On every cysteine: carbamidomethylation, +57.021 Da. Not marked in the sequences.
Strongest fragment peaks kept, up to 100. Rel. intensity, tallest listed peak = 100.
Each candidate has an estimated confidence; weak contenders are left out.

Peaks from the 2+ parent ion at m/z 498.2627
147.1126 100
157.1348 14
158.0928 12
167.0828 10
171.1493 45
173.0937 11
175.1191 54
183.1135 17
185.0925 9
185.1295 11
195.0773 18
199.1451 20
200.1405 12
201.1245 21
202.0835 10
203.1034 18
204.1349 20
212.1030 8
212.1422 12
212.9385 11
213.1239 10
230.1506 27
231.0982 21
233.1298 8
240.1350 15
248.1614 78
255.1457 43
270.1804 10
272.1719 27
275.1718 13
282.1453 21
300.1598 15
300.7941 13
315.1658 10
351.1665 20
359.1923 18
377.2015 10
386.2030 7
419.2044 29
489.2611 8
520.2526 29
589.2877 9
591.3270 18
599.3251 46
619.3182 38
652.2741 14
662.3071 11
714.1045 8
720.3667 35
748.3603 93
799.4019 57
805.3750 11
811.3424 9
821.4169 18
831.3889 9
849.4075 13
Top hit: RFDTVETK
Conf.: confident
Competing matches: none close
Elemental formula: C43H70N12O15
Calculated mass: 994.5084 Da
Precursor mass error: +2.5 ppm
Explained intensity: 42%
Bonds covered: 5 of 7
Protein match: Endoplasmic reticulum oxidoreductase 1 beta (Ero1b, A0A8I6A3H1)
Position in protein: 286-293
Taxon: Rattus norvegicus
Observed mass: 994.511 Da
Ions assigned: y1 (147.1126); b6 (748.3603); y2 (248.1614); b5 (619.3182); a6 (720.3667); b4 (520.2526); b3 (419.2044); y2-H2O (230.1506); a7 (821.4169); a5 (591.3270); y3-H2O (359.1923); b7 (849.4075); y3 (377.2015); b7-H2O (831.3889); parent-H2O++ (489.2611)

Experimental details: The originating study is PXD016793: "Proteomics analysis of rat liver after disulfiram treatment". The material is from Rattus norvegicus. Liver homogenized in sodium deoxycholate buffer, reduced/alkylated (TCEP, chloroacetamide), trypsin digested, SDB-RPS StageTip cleanup; nanoLC C18 120 min gradient, Q Exactive HF-X DDA top20 HCD positive mode; MaxQuant LFQ. The sample: strain: Sprague-Dawley; material: liver; treatment: disulfiram; dose: 100 mg/kg body weight; medium: standard diet; time: 12 weeks. Proteolytic enzyme: trypsin. The experiment used HCD for fragmentation.